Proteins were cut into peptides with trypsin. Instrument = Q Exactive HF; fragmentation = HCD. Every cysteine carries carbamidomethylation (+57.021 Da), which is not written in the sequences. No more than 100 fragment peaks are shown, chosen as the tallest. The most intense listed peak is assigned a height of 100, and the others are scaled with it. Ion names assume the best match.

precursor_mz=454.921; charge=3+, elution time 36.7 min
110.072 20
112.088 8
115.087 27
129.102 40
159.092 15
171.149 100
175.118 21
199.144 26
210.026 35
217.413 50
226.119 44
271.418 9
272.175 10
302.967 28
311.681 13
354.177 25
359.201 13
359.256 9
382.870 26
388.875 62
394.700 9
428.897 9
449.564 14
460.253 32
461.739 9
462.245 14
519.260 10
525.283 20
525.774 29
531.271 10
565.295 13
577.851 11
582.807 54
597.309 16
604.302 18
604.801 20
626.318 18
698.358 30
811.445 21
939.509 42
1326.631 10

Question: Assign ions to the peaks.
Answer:
y1: 175.118
y2: 272.175
y3: 359.201
y4: 460.253
y5: 597.309
y6: 698.358
y7: 811.445
y8: 939.509
y10++: 582.807
y10+++: 388.875
b2: 199.144
y8-NH3++: 461.739
y9-H2O++: 525.283
y9-NH3++: 525.774
a2: 171.149
internal PQ: 226.119
internal PQQ: 354.177
imm H: 110.072
imm R-NH3: 112.088

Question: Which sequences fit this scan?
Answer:
  VVPQQITHTSPR [99%]